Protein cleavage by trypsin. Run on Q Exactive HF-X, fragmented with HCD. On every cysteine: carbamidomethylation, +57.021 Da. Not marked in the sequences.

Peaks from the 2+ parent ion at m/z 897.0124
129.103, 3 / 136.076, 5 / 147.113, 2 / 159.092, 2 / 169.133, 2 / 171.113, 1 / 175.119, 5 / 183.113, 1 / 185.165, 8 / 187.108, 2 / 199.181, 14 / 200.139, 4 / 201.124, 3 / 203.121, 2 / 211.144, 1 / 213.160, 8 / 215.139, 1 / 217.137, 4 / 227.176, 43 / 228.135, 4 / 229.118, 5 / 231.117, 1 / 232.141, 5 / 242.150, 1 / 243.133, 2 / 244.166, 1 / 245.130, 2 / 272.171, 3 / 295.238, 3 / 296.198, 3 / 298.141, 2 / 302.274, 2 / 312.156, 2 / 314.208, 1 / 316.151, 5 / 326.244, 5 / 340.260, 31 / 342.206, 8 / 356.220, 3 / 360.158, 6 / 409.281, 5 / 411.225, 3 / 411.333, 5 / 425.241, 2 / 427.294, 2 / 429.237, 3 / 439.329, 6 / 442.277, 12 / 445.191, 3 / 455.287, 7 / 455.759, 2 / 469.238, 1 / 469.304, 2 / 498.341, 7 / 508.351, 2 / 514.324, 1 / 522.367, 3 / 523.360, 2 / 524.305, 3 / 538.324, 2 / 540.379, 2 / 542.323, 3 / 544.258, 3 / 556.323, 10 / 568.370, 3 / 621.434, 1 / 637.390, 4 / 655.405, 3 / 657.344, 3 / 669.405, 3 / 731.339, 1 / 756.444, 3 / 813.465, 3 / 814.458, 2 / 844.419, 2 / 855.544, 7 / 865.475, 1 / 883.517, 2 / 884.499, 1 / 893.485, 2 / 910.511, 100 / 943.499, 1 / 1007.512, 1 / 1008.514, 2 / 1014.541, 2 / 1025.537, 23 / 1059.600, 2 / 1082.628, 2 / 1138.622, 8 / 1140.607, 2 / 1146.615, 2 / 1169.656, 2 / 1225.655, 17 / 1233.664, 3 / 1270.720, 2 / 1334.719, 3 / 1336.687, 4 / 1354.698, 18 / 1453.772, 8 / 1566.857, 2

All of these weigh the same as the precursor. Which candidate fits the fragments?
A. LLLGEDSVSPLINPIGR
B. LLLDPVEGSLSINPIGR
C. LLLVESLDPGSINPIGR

The answer is C.

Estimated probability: 0.99
Fragment annotation: 175.119 = y1+, 232.141 = y2+, 442.277 = y4+, 556.323 = y5+, 669.405 = y6+, 756.444 = y7+, 813.465 = y8+, 910.511 = y9+, 455.759 = y9++, 1025.537 = y10+, 1138.622 = y11+, 1225.655 = y12+, 1354.698 = y13+, 1453.772 = y14+, 1566.857 = y15+, 227.176 = b2+, 340.260 = b3+, 439.329 = b4+, 568.370 = b5+, 655.405 = b6+, 883.517 = b8+, 893.485 = y9-NH3+, 1008.514 = y10-NH3+, 1336.687 = y13-H2O+, 637.390 = b6-H2O+, 1334.719 = b13-NH3+, 199.181 = a2+, 411.333 = a4+, 540.379 = a5+, 171.113 = IG internal, 183.113 = SL-H2O internal, 185.165 = LV-CO internal, 200.139 = IN-CO internal, 201.124 = SL internal, 211.144 = PI internal, 213.160 = LV internal, 228.135 = IN internal, 229.118 = VE internal, 298.141 = VES-H2O internal, 316.151 = VES internal, 326.244 = LLV internal, 429.237 = LVES internal, 445.191 = ESLD internal, 455.287 = LLVE internal, 469.238 = PGSIN internal
Likely also present: IMDVTSSGM(ox)PFLPLLR (2+, m/z 896.97): 245.130 = b2+, 360.158 = b3+, 498.341 = y4+, 855.544 = y7+, 1059.600 = y9+, 1233.664 = y11+